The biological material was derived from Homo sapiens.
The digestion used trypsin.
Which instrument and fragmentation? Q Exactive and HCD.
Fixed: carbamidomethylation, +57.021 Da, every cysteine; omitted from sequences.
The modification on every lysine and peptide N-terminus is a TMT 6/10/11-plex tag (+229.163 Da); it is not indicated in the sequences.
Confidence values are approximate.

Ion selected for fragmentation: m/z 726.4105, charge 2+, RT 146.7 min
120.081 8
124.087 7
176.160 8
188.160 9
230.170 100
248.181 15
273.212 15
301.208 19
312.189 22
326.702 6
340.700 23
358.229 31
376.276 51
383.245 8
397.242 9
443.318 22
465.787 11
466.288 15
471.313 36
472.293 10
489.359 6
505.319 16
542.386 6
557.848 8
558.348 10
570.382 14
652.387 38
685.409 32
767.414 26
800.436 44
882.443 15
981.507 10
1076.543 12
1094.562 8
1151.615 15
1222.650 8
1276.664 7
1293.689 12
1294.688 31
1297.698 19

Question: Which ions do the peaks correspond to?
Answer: y1 +K (376.28), y2 +E (505.32), y3 +F (652.39), y4 +D (767.41), y5 +D (882.44), y6 +V (981.51), y8 +GL (1151.62), b1 +A (301.21), b2 +G (358.23), b3 +L (471.31), b4 +V (570.38), b5 +D (685.41), b6 +D (800.44), b8 +FE (1076.54), a1 (273.21), a3 (443.32), a4 (542.39), immonium F (120.08), intact tag (230.17)

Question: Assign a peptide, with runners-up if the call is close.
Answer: AGLVDDFEK (high)

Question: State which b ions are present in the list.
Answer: b1, b2, b3, b4, b5, b6 and b8.

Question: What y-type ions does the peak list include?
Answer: y1, y2, y3, y4, y5, y6 and y8.